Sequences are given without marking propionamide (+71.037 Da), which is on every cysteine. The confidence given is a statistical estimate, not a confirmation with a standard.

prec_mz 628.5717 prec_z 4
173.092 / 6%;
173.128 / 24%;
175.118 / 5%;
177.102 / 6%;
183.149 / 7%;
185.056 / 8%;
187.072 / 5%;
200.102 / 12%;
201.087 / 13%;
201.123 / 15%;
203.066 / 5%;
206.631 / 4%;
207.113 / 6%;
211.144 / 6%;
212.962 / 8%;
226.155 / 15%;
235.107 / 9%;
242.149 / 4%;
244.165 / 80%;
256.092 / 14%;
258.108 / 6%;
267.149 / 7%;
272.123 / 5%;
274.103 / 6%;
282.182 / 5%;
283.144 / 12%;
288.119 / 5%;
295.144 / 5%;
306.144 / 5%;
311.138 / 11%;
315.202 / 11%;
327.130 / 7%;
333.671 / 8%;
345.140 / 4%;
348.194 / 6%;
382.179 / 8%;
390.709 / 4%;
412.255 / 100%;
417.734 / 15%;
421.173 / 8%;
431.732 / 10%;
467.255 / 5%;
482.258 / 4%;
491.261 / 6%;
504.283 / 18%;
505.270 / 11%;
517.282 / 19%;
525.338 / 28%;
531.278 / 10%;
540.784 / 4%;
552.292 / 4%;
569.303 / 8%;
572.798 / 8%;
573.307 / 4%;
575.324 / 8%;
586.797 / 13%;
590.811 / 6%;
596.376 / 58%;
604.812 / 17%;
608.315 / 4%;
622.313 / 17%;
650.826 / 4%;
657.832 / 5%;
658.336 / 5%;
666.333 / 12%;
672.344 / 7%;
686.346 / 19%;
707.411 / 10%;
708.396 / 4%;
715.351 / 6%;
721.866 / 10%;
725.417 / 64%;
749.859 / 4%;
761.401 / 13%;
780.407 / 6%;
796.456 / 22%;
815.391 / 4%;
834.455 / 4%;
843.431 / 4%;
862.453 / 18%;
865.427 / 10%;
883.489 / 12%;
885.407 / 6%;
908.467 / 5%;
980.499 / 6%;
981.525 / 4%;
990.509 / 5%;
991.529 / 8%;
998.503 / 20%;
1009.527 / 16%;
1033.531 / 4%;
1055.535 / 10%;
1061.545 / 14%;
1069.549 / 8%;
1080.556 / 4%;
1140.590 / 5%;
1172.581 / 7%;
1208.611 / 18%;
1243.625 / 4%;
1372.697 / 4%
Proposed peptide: AGAPLGFHNPVFYAADSAEALPAPK (very strong)
PTMs: none
Formula: C117H171N29O33
Error: -0.7 ppm
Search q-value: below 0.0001
Protein: Protein amnionless (AMN, F1MQD9)
Organism: Bos taurus
Stretches of unproven order: A1-A3, P4-G6, F7-N9, P10-V11, P24-K25
Peak assignments:
244.165,y2
315.202,y3
412.255,y4
206.631,y4^2
525.338,y5
596.376,y6
725.417,y7
796.456,y8
883.489,y9
998.503,y10
1069.549,y11
1140.590,y12
200.102,b3
467.255,b6
865.427,b9
1061.545,b11
531.278,b11^2
1208.611,b12
604.812,b12^2
686.346,b13^2
721.866,b14^2
226.155,y2-H2O
707.411,y7-H2O
708.396,y7-NH3
980.499,y10-H2O
885.407,b18-NH3^2
173.092,int. AE-CO
183.149,int. PL-CO
185.056,int. DS-H2O
187.072,int. AD
201.087,int. AE
203.066,int. DS
207.113,int. YA-CO
211.144,int. PL
235.107,int. YA
256.092,int. ADS-H2O
258.108,int. AAD
272.123,int. AEA
274.103,int. ADS
282.182,int. APL
283.144,int. FY-CO
288.119,int. SAE
306.144,int. YAA
311.138,int. FY
345.140,int. AADS
421.173,int. YAAD
552.292,int. PLGFH
666.333,int. PLGFHN

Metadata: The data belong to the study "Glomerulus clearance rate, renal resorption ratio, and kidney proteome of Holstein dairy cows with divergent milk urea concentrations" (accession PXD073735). Taxonomy: Bos taurus. Conditions of this sample: strain: German Holstein; material: kidney cortex and medulla; medium: total mixed ration, 15% crude protein. Enzyme: trypsin. The mass spectrometer used for acquisition was Q Exactive HF.